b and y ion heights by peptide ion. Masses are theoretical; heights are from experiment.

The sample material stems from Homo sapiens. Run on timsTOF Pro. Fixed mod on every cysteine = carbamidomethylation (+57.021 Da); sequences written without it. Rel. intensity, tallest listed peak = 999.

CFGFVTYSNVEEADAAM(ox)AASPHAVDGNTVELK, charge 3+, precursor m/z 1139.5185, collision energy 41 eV
308.106 173 b2
365.128 999 b3
512.196 211 b4
611.265 316 b5
712.312 501 b6
875.376 215 b7
899.444 198 y18(2+)
992.476 295 y20(2+)
1056.997 362 y21(2+)
1076.451 101 b9
1271.554 228 b24(2+)
1279.664 266 y12
1403.645 557 y27(2+)

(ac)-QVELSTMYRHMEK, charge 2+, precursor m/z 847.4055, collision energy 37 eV
700.351 678 b6
700.356 919 y5
831.392 999 b7
994.455 712 b8
1095.507 551 y8

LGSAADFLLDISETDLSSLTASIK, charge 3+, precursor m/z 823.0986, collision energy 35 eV
260.197 227 y2
347.229 999 y3
400.219 249 b5
418.266 335 y4
460.277 316 y9(2+)
515.246 887 b6
519.314 734 y5
568.314 380 y11(2+)
632.398 227 y6
662.314 351 b7
676.351 501 y13(2+)
719.430 827 y7
732.893 390 y14(2+)
775.398 271 b8
790.407 437 y15(2+)
806.462 635 y8
846.949 383 y16(2+)
888.483 214 b9
919.546 220 y9
977.025 278 y18(2+)
1003.509 137 b10
1034.538 112 y19(2+)
1034.573 243 y10
1116.594 236 b11
1135.620 393 y11
1203.626 64 b12
1264.663 233 y12
1351.695 271 y13
1433.716 99 b14
1464.779 166 y14

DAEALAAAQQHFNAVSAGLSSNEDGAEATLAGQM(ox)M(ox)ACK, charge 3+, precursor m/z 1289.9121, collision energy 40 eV
857.331 689 y7
928.369 815 y8
958.395 999 y18(2+)
969.464 459 b10
1041.453 586 y9
1213.537 930 y11
1251.051 586 y25(2+)

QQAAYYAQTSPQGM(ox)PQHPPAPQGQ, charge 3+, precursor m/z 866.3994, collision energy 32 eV
257.124 999 b2
328.162 386 b3
332.156 364 y3
429.209 673 y4
528.765 755 y10(2+)
562.262 396 b5
597.299 928 y6
602.282 136 y11(2+)
630.793 391 y12(2+)
694.352 402 y7
725.325 282 b6
743.349 972 y14(2+)
786.865 510 y15(2+)
796.362 565 b7
837.389 608 y16(2+)
924.421 532 b8
936.937 602 y18(2+)
952.423 717 b17(2+)
1018.468 402 y19(2+)
1025.469 277 b9
1056.522 386 y10
1084.995 402 b20(2+)
1100.000 467 y20(2+)
1112.501 640 b10
1171.037 190 y22(2+)
1197.550 402 b22(2+)
1337.612 49 b12
1485.690 147 y14
1541.669 271 b14

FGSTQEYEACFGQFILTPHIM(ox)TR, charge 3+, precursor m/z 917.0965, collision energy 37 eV
205.097 761 b2
385.703 992 y6(2+)
393.177 430 b4
436.226 914 y7(2+)
492.768 838 y8(2+)
521.235 768 b5
622.845 646 y10(2+)
650.278 477 b6
715.385 930 y12(2+)
770.398 377 y6
813.341 530 b7
868.934 999 y14(2+)
871.445 653 y7
942.384 400 b8
968.974 353 y16(2+)
984.530 231 y8
1013.421 338 b9
1050.506 184 y17(2+)
1097.614 146 y9
1115.027 730 y18(2+)
1244.682 200 y10

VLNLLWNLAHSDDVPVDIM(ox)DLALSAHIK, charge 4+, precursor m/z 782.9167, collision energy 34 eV
327.203 658 b3
426.769 566 y8(2+)
555.325 441 y5
614.342 882 y11(2+)
668.409 558 y6
721.390 999 y13(2+)
739.446 500 y7
739.450 724 b6
746.383 624 b13(2+)
769.916 608 y14(2+)
852.530 741 y8
934.477 225 y17(2+)
967.557 649 y9

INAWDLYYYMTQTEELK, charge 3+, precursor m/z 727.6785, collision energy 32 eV
299.171 362 b3
389.239 474 y3
424.722 520 y7(2+)
490.242 275 y8(2+)
518.282 500 y4
600.278 290 b5
619.330 408 y5
713.362 311 b6
747.388 362 y6
848.436 999 y7
876.425 423 b7
979.477 403 y8
1039.488 683 b8
1142.540 357 y9
1202.552 133 b9
1305.603 321 y10
1333.592 408 b10

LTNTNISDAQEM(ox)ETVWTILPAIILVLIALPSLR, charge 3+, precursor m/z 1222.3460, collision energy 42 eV
430.230 485 b4
472.288 712 y4
544.273 386 b5
585.372 999 y5
656.409 302 y6
657.357 326 b6
769.493 529 y7
859.416 376 b8
882.577 311 y8
930.453 257 b9
981.646 475 y9
1094.730 376 y10
1187.554 371 b11
1207.814 267 y11

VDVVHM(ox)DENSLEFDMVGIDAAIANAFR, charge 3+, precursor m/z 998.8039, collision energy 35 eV
393.224 458 y3
507.267 729 y4
550.298 611 b5
559.801 599 y11(2+)
571.743 811 b10(2+)
578.305 999 y5
628.285 688 b11(2+)
674.856 576 y13(2+)
691.389 294 y6
692.806 899 b12(2+)
732.369 729 y14(2+)
762.426 388 y7
766.340 740 b13(2+)
812.361 435 b7
823.854 488 b14(2+)
833.463 353 y8
889.374 488 b15(2+)
938.908 582 b16(2+)
948.490 294 y9
967.419 640 b17(2+)
1055.446 123 b9
1061.574 335 y10
1116.993 347 b20(2+)
1118.595 229 y11
1152.512 347 b21(2+)
1209.054 476 b22(2+)
1217.664 535 y12
1244.572 452 b23(2+)